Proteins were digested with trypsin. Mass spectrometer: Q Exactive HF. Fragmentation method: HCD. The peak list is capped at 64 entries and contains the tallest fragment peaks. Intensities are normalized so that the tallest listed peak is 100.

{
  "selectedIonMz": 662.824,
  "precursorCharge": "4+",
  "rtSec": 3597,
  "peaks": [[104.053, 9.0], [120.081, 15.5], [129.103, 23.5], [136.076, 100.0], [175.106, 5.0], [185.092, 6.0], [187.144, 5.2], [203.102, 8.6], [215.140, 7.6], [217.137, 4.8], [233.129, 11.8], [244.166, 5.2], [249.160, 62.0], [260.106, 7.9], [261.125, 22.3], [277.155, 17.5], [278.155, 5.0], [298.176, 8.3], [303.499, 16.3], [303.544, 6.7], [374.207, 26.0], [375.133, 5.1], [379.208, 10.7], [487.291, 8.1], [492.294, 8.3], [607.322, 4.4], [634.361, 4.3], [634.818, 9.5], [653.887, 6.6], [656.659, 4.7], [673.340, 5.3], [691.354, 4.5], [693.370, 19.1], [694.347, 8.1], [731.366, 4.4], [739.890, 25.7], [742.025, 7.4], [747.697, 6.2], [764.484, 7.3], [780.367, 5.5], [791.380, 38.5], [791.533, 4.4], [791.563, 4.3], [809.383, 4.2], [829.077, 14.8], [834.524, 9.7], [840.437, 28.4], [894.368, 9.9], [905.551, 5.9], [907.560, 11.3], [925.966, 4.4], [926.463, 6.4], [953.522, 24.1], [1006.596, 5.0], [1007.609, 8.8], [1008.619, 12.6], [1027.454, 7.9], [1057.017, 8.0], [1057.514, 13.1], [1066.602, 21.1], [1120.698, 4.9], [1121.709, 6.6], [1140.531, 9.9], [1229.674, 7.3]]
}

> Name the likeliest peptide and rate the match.
YLMQDFEKDPIKIW[+31.9898]DSDIFGR (prob. 90%)

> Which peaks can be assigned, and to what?
379.208 y3, 492.294 y4, 607.322 y5, 694.347 y6, 809.383 y7, 1027.454 y8, 1140.531 y9, 634.818 y10^2, 691.354 y11^2, 739.890 y12^2, 925.966 y15^2, 1057.017 y17^2, 747.697 y18^3, 791.380 y19^3, 829.077 y20^3, 277.155 b2, 731.366 y12-NH3^2, 249.160 a2, 260.106 int. MQ, 375.133 int. MQD, 104.053 immonium M, 120.081 immonium F, 136.076 immonium Y, 926.463 y15^2 13C, 1057.514 y17^2 13C

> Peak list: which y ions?
y3, y4, y5, y6, y7, y8, y9, y10, y11, y12, y15, y17, y18, y19 and y20.